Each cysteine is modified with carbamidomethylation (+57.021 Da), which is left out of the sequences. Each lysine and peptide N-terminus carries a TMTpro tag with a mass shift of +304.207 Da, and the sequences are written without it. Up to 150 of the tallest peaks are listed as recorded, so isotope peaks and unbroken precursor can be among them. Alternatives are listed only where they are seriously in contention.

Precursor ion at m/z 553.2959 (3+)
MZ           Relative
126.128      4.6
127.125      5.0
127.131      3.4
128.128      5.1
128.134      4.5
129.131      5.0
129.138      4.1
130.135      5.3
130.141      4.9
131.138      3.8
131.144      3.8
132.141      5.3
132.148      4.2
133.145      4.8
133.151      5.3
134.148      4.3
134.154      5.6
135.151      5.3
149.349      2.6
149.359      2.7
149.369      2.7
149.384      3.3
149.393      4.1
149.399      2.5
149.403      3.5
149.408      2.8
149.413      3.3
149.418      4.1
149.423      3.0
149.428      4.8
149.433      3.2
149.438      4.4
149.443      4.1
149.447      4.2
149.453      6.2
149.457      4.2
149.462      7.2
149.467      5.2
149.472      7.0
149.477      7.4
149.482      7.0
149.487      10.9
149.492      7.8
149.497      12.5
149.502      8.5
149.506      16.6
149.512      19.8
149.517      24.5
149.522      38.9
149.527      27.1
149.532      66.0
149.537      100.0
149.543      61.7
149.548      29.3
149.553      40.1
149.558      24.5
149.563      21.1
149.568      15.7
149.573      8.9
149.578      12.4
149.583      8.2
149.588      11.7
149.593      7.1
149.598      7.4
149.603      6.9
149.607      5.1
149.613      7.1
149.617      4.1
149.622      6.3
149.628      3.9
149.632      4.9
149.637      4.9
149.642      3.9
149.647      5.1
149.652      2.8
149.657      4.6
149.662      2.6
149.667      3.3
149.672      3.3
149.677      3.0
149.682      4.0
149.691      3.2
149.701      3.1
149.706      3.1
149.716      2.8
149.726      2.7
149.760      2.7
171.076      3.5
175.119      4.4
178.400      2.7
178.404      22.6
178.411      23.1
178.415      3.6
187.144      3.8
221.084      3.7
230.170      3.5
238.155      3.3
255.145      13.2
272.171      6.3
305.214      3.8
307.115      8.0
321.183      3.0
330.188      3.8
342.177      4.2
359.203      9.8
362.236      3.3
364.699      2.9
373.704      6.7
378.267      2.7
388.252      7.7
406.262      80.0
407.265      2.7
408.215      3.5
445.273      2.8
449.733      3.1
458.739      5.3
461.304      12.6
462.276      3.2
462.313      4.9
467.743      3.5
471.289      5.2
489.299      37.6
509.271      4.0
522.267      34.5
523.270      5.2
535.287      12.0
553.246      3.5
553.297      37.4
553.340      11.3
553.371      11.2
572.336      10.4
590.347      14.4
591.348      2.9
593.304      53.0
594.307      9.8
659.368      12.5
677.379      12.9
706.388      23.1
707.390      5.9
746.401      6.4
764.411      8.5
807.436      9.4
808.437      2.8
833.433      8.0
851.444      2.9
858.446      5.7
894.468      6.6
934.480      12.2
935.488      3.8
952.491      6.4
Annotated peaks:
reporter: 126.128
reporter: 127.125
reporter: 127.131
reporter: 128.128
reporter: 128.134
reporter: 129.131
reporter: 129.138
reporter: 130.135
reporter: 130.141
reporter: 131.138
reporter: 131.144
reporter: 132.141
reporter: 132.148
reporter: 133.145
reporter: 133.151
reporter: 134.148
reporter: 134.154
reporter: 135.151
y1: 175.119
y2-NH3: 255.145
y2: 272.171
whole tag: 305.214
y3-NH3: 342.177
y3: 359.203
a1: 378.267
b1: 406.262
b1 isotope: 407.265
y4: 522.267
y4 isotope: 523.270
prec+++: 553.297
b3-H2O: 572.336
b3: 590.347
b3 isotope: 591.348
y5: 593.304
y5 isotope: 594.307
b4-H2O: 659.368
b4: 677.379
y6: 706.388
y6 isotope: 707.390
b5-H2O: 746.401
b5: 764.411
y7: 807.436
y7 isotope: 808.437
b6-H2O: 833.433
b6: 851.444
y8: 894.468
b7-H2O: 934.480
b7-H2O isotope: 935.488
b7: 952.491
Top hit: TPSSSSTLAYSPR
Est. probability: 99%
Theoretical neutral mass: 1656.8644 Da
Mass error: +0.9 ppm
Share of listed intensity explained: 33%
Bond coverage: 11 of 12
From protein: E3 ubiquitin-protein ligase TRAF7 (TRAF7, Q6Q0C0)
Protein positions: 59-71
Neutral mass: 1656.866 Da
Order not shown by the fragments: P2-S3

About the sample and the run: Species: Homo sapiens. Digestion of the proteins employed trypsin. Precursors were fragmented using HCD; instrument: Orbitrap Fusion Lumos.